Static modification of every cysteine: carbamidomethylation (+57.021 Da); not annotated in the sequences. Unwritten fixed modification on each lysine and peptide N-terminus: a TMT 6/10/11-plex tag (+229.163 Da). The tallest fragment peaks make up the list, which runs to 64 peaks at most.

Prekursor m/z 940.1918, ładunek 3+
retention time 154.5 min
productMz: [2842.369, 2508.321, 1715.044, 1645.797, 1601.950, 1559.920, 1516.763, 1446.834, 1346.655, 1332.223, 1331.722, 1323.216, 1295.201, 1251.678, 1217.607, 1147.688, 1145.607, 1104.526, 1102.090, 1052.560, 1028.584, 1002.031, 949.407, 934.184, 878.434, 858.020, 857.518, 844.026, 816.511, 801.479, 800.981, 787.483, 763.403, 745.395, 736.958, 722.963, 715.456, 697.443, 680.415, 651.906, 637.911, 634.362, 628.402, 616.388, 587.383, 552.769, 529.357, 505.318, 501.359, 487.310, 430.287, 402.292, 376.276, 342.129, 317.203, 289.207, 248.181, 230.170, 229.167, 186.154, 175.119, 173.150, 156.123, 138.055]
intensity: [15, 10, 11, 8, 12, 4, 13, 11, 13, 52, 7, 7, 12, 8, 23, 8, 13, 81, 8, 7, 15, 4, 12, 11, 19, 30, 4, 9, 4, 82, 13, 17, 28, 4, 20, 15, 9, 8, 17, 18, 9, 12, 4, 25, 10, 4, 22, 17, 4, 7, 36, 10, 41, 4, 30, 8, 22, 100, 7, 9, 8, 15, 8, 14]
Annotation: 376.276 y1, 505.318 y2, 634.362 y3, 763.403 y4, 878.434 y5, 1104.526 y7, 552.769 y7^2+, 1217.607 y8, 1346.655 y9, 1516.763 y11, 1645.797 y12, 1002.031 y13^2+, 1052.560 y14^2+, 1102.090 y15^2+, 1145.607 y16^2+, 1251.678 y18^2+, 317.203 b1, 430.287 b2, 529.357 b3, 616.388 b4, 715.456 b5, 816.511 b6, 587.383 b7^2+, 651.906 b8^2+, 680.415 b9^2+, 736.958 b10^2+, 1601.950 b11, 801.479 b11^2+, 1715.044 b12, 858.020 b12^2+, 1028.584 b15^2+, 487.310 y2-18, 745.395 y4-18, 697.443 b5-18, 289.207 a1, 402.292 a2, 501.359 a3, 934.184 precursor-18^3+, 342.129 internal PED, 230.170 cleaved tag
Peptide candidates:
1. SLVSVTKEGLELPEDEEEK, probability 0.99
Modifications: only the fixed ones
Precursor mass error: +2.4 ppm
Backbone bonds with an ion: 17 of 18

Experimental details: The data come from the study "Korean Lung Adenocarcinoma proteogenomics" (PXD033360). Sample from Homo sapiens. Sample details: material: lung tissue; clinical group: never-smoker lung adenocarcinoma without EGFR or ALK alteration; extract: tryptic peptides, high-pH reversed-phase fraction, global proteome; fraction: 15. Protease for the digest: trypsin. Acquisition: HCD on Q Exactive.